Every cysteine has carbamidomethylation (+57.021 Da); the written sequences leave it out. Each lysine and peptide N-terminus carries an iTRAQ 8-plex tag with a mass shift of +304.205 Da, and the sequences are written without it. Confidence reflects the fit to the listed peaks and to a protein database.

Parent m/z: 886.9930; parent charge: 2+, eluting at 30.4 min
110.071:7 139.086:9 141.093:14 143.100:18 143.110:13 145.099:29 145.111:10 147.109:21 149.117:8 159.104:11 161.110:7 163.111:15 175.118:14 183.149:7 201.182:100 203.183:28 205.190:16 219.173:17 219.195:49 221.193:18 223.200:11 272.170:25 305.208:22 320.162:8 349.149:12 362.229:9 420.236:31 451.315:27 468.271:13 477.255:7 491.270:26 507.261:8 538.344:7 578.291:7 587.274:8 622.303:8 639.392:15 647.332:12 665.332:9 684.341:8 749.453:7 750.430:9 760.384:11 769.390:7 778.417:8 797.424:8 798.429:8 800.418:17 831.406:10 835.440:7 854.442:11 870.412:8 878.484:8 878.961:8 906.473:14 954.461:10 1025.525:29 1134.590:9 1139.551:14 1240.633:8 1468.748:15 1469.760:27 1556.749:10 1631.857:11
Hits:
- DGTSIGAIDTSK	almost certain
Molecular formula: C61[13C]14H129N19[15N]2O27
Precursor mass error: -3.5 ppm
Taxon: Penaeus vannamei
Precursor neutral mass: 1771.971 Da
Residues whose order the peaks leave open: T3-S4, I8-D9
Assigned peaks:
- whole tag, 305.208
- b1, 420.236
- y1, 451.315
- b2, 477.255
- y2, 538.344
- y3, 639.392
- b4-H2O, 647.332
- b4, 665.332
- b5, 778.417
- b6, 835.440
- prec-NH3++, 878.484
- b7, 906.473
- b9, 1134.590

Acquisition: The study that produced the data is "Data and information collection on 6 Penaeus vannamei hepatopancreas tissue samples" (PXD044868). Sample from Penaeus vannamei. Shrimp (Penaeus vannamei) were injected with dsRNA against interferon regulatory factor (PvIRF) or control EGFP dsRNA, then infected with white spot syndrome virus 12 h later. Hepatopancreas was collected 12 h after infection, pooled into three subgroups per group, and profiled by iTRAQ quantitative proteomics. Recorded for this sample: material: hepatopancreas; treatment: white spot syndrome virus infection; time: 12 h post infection. Digestion protease: trypsin. Spectrometer: Q Exactive HF.